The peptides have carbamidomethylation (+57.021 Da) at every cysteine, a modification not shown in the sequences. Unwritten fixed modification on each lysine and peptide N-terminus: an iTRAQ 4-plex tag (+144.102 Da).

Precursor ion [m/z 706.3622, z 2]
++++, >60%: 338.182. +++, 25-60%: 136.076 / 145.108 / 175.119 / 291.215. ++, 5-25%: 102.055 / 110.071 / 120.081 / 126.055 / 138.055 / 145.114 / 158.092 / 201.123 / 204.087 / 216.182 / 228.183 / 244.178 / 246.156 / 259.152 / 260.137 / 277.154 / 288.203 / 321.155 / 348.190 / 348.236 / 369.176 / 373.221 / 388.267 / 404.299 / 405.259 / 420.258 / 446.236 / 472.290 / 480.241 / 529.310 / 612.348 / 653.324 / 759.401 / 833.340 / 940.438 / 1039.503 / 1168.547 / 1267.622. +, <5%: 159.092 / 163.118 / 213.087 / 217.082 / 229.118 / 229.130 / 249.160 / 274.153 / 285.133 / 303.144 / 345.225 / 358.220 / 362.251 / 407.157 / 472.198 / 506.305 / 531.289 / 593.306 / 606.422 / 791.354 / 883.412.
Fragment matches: 338.182 [y2] | 175.119 [y1] | 145.108 [cleaved tag] | 136.076 [imm Y] | 373.221 [b2] | 940.438 [y8] | 1168.547 [y10] | 158.092 [y1-17] | 1039.503 [y9] | 216.182 [a1] | 472.290 [b3] | 244.178 [b1] | 321.155 [y2-17] | 759.401 [b6] | 653.324 [y5] | 201.123 [int VT] | 102.055 [imm E] | 529.310 [b4] | 612.348 [b5-18] | 345.225 [a2] | 883.412 [y7] | 217.082 [int TD] | 229.118 [int EV]
Rank 1: VEVGTEVTDYR
ID confidence: 99%
PTMs: only the fixed ones | Theoretical neutral mass: 1410.7113 Da | Mass error: -1.0 ppm | Share of listed intensity explained: 53% | Cleavages seen: 7 of 10 | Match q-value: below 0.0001 | Protein's organism: Mus musculus | Order not fixed by the main ion series: T5-E6, V7-D9

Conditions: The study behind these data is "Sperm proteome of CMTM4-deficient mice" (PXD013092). Sample from Mus musculus. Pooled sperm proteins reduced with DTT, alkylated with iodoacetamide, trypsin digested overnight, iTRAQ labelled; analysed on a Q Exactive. Recorded for this sample: material: sperm; itraq mix: Cmtm4 knockout and wild type. Protease for the digest: trypsin. The mass spectrometer was Q Exactive.